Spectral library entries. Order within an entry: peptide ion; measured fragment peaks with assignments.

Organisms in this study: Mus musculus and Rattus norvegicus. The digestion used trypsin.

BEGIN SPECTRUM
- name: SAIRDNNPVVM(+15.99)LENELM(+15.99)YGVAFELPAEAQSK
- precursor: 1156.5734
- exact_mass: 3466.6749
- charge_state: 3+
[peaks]
169.132 Th, 4;
234.145 Th, 9 <y2>;
244.093 Th, 6 <internal EN>;
261.126 Th, 8 <internal M(+15.99)L>;
298.140 Th, 4 <internal PAE>;
302.405 Th, 7;
344.194 Th, 5 <y3-H2O>;
345.175 Th, 5 <y3-NH3>;
357.176 Th, 4 <y7-NH3++>;
362.203 Th, 9 <y3>;
368.127 Th, 4 <internal M(+15.99)YG>;
369.178 Th, 8 <internal PAEA>;
372.158 Th, 4 <internal M(+15.99)LE-H2O>;
390.164 Th, 4 <internal M(+15.99)LE>;
400.567 Th, 4;
433.239 Th, 19 <y4>;
439.197 Th, 5;
486.209 Th, 5;
497.235 Th, 11 <internal PAEAQ>;
504.213 Th, 5 <internal M(+15.99)LEN>;
544.271 Th, 4 <y5-H2O>;
562.283 Th, 10 <y5>;
607.302 Th, 8 <b11++>;
633.246 Th, 4;
657.327 Th, 6 <b6>;
712.361 Th, 4 <y7-H2O>;
730.370 Th, 100 <y7>;
771.370 Th, 33 <b7>;
827.414 Th, 4;
829.389 Th, 5;
843.453 Th, 32 <y8>;
849.902 Th, 15 <b15++>;
868.439 Th, 4 <b8>;
928.439 Th, 7;
939.490 Th, 12 <a9>;
954.477 Th, 4 <y9-H2O>;
967.492 Th, 28 <b9>;
972.498 Th, 20 <y9>;
973.487 Th, 14 <y9 isotope>;
980.475 Th, 5;
1038.566 Th, 8 <a10>;
1049.521 Th, 4 <b10-NH3>;
1058.511 Th, 4;
1066.562 Th, 40 <b10>;
1085.528 Th, 5;
1108.013 Th, 5;
1108.540 Th, 4;
1114.234 Th, 4;
1119.568 Th, 38 <y10>;
1135.581 Th, 4;
1135.899 Th, 4;
1143.062 Th, 4;
1190.602 Th, 41 <y11>;
1213.586 Th, 12 <b11>;
1289.665 Th, 9 <y12>;
1326.667 Th, 5 <b12>;
1346.689 Th, 20 <y13>;
1347.690 Th, 22 <y13 isotope>;
1348.672 Th, 6 <y13 2nd isotope>;
1455.703 Th, 8 <b13>;
1509.748 Th, 7 <y14>;
1510.765 Th, 14;
1569.754 Th, 4 <b14>;
1657.755 Th, 5
END SPECTRUM
Probability correct: 0.90